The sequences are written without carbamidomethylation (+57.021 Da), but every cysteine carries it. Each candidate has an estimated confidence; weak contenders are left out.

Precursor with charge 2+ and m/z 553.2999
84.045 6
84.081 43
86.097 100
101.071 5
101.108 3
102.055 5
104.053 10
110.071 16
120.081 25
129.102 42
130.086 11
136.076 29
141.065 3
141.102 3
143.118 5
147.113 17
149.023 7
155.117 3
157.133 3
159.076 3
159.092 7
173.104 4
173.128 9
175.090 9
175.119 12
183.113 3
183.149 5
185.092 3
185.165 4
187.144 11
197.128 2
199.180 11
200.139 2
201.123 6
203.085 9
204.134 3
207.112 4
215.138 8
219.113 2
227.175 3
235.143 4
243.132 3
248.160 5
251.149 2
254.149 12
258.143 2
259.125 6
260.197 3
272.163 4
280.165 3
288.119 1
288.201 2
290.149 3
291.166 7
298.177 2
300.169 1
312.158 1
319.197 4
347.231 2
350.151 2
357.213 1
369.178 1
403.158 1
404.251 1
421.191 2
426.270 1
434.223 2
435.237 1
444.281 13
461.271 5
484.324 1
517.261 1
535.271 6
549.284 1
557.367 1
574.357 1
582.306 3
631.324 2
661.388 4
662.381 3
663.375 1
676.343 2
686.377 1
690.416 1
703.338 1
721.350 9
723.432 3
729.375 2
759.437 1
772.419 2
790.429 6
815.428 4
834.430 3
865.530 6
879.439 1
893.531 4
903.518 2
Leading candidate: MAIESIGLSGK
Chance of being right: 0.99
Runners-up: none in contention
Modifications: none
Share of listed intensity explained: 47%
Bonds covered: 9 of 10
Neutral mass: 1104.585 Da
Peak annotations: [(147.113, "y1"), (204.134, "y2"), (291.166, "y3"), (404.251, "y4"), (461.271, "y5"), (574.357, "y6"), (661.388, "y7"), (790.429, "y8"), (903.518, "y9"), (203.085, "b2"), (815.428, "b8"), (129.102, "y1-H2O"), (130.086, "y1-NH3"), (772.419, "y8-H2O"), (175.090, "a2"), (258.143, "internal-SIG"), (84.045, "imm. E-H2O"), (84.081, "imm. K-NH3"), (86.097, "imm. L/I"), (101.108, "imm. K"), (102.055, "imm. E"), (104.053, "imm. M")]

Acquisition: The biological material was derived from Schistosoma mansoni. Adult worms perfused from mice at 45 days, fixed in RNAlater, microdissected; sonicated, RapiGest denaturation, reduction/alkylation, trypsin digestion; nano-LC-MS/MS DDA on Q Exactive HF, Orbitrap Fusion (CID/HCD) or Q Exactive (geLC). The sample: material: male posterior third (back end); time: adult, 45 days after mouse infection; sex: male. The proteins had been digested by trypsin.